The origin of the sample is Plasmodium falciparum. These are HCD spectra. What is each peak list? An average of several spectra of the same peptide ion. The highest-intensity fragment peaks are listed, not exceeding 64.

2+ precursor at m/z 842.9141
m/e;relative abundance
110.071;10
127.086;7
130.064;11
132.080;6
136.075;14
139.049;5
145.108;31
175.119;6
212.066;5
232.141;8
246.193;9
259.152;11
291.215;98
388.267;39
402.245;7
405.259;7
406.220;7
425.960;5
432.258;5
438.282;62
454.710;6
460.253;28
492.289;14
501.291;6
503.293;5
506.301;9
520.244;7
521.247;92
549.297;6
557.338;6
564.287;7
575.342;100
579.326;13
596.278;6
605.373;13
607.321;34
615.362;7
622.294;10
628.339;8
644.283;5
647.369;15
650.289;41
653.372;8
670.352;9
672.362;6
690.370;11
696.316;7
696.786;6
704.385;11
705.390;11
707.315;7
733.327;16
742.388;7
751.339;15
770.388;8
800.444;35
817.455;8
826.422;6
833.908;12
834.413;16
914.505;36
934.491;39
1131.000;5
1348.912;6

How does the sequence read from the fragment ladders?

Taking the precursor at m/z 842.9141 with its charge of 2+, we get a neutral mass of 1683.814 Da.

Reading from the C-terminal end, the y series starts at water plus a proton (19.018):
y1 291.215: +272.197 = K(+144.10)
y2 438.282: +147.067 = F
y3 575.342: +137.060 = H
y4 690.370: +115.028 = D
y6 934.491: +244.121 = a gap (could be F + P, or L/I + M, in either order)
Going from the last y ion to the whole peptide (MH+): 750.33 = residues not identified by this step

b-ion series, N-terminus onward, starting at 1.007 (a proton):
b1 259.152: +258.145 = N with the terminal +144.10
b2 406.220: +147.068 = F
b3 521.247: +115.027 = D
b4 650.289: +129.042 = E
b5 751.339: +101.050 = T

Reading, N- to C-terminus: [iTRAQ4plex]-NFDET[gap 244.121]DHFK[iTRAQ4plex] (unresolved stretches are given as masses).

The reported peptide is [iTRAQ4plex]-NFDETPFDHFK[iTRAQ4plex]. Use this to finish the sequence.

Gap 244.121 -> PF (244.121)
The peptide's calculated mass is 1683.814 Da.

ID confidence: 0.99
Annotated peaks: 110.071 Imm-H; 145.108 whole tag; 259.152 b1; 291.215 y1; 406.220 b2; 438.282 y2; 521.247 b3; 557.338 y3-H2O; 575.342 y3; 622.294 a4; 644.283 int PFDHF; 650.289 b4; 672.362 y4-H2O; 690.370 y4; 733.327 b5-H2O; 751.339 b5; 833.908 p-H2O++; 834.413 p-H2O++ iso1; 934.491 y6